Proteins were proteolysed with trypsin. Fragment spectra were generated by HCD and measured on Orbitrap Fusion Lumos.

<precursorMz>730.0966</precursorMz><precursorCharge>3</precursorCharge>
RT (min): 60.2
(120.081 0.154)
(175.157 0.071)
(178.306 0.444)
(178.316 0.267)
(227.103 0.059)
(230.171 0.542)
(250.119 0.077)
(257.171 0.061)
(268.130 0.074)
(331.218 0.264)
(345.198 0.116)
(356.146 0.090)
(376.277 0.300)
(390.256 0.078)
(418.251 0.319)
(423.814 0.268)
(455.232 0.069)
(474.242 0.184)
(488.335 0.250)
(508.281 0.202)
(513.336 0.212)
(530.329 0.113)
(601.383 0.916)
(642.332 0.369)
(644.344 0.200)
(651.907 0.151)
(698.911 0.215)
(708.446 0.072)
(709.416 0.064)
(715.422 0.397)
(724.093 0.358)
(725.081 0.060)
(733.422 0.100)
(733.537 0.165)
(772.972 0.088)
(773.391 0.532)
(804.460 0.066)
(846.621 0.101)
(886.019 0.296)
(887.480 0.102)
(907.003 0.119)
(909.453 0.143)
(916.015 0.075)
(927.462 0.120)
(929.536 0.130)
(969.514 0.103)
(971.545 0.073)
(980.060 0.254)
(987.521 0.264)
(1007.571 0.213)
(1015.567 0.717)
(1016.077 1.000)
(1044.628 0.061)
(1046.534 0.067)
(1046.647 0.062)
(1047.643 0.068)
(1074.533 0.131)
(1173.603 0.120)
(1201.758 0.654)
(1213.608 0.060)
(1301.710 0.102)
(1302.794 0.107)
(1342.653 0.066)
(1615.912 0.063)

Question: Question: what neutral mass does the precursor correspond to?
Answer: 2187.268 Da, where the mass equals 3 times (m/z − 1.00728).

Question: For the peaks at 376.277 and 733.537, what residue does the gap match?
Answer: The separation is 357.260, consistent with lysine (K) with a TMT 6/10/11-plex tag at residue mass 357.258.

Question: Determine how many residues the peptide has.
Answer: It contains 13 residues.

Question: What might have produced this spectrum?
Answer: (+229.16)-TSPEELTPEEIK(+229.16)K(+229.16), 99%

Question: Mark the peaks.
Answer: 376.28 (y1), 733.54 (y2), 846.62 (y3), 423.81 (y3^2), 488.34 (y4^2), 1201.76 (y6), 601.38 (y6^2), 651.91 (y7^2), 708.45 (y8^2), 772.97 (y9^2), 886.02 (y11^2), 929.54 (y12^2), 331.22 (b1), 418.25 (b2), 644.34 (b4), 773.39 (b5), 987.52 (b7), 1213.61 (b9), 1342.65 (b10), 907.00 (b12^2), 969.51 (b7-H2O), 390.26 (a2), 724.09 (prec-H2O^3), 227.10 (internal-PE), 356.15 (internal-PEE), 230.17 (intact tag)

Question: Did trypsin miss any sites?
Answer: Count: 1. Location: after K12.

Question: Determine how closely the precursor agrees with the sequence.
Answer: Referenced to the computed m/z of 730.0942, the error is +3.3 ppm.